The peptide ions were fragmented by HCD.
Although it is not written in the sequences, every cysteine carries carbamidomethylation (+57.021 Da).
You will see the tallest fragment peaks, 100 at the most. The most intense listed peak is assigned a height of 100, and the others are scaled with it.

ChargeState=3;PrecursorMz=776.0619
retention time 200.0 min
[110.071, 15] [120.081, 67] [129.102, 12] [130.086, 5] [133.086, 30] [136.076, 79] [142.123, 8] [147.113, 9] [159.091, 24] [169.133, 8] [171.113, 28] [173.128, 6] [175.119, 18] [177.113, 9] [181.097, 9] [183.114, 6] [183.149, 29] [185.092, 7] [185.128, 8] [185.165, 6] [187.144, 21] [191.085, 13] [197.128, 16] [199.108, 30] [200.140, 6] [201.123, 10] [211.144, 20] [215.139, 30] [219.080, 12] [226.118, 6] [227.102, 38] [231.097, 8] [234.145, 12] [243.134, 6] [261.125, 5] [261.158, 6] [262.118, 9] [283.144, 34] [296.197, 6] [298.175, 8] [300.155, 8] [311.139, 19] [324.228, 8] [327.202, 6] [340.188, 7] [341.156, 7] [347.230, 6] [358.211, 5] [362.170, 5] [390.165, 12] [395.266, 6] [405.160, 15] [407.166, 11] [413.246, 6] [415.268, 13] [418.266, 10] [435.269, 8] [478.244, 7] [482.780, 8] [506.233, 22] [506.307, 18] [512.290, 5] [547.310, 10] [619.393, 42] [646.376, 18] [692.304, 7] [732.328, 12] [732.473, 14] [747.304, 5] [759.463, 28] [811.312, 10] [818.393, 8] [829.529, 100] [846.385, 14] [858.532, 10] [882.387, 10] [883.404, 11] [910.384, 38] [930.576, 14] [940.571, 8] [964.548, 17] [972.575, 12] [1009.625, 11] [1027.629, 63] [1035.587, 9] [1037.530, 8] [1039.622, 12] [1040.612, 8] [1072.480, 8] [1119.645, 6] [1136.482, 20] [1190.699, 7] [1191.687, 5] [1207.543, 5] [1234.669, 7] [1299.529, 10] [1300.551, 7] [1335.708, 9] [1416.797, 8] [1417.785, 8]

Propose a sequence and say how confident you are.
M[+15.9949]AWPDHGVPEYPTPILAFLR
Assignment confidence: 99%

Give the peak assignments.
110.07	Imm-H
120.08	Imm-F
136.08	Imm-Y
159.09	Imm-W
169.13	int(VP-CO)
171.11	int(PT-CO)
175.12	y1
181.10	int(PT-H2O)
183.15	int(PI-CO)
185.13	int(LA)
191.09	a2
197.13	int(VP)
199.11	int(PT)
211.14	int(PI)
219.08	b2
227.10	int(PE)
261.13	int(YP)
261.16	int(FL)
324.23	int(PIL)
362.17	int(YPT)
390.17	int(PEY)
395.27	int(PILA)
405.16	b3
407.17	int(PDHG)
415.27	y7²⁺
435.27	y3
506.23	int(PDHGV)
506.31	y4
619.39	y5
732.47	y6
811.31	b7
829.53	y7
846.39	b8-CH4SO
882.39	a8
910.38	b8
930.58	y8
1009.63	y9-H2O
1027.63	y9
1072.48	b10-CH4SO
1136.48	b10
1190.70	y10
1299.53	b11
1416.80	y12

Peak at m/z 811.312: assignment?
The peak at m/z 811.312 comes from b7, that is, the first 7 residues (MAWPDHG), charge 1+.

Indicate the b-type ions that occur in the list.
b2, b3, b7, b8, b10 and b11.